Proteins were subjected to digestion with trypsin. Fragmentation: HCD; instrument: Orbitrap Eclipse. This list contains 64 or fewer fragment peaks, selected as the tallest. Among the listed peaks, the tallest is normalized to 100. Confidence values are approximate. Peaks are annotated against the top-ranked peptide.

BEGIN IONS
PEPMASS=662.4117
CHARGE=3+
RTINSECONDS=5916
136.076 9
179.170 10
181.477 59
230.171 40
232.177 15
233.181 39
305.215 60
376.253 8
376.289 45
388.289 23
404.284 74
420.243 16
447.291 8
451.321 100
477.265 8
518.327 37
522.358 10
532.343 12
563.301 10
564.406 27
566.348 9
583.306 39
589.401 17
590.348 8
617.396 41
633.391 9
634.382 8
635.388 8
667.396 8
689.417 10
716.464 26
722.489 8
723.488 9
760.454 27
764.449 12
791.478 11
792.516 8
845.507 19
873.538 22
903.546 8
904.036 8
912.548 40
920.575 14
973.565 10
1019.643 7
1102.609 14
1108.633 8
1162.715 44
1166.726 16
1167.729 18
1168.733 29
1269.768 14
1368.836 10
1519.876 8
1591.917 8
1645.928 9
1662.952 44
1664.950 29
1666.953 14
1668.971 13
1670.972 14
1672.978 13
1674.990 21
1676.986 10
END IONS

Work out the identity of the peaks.
mz,ion
451.321,y_1
1368.836,y_6
376.253,b_1
617.396,b_3
845.507,b_5
973.565,b_6
589.401,a_3
305.215,cleaved tag

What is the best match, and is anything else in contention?
[+304.2071]-ALQDIQK[+304.2071]EK[+304.2071], high, 95%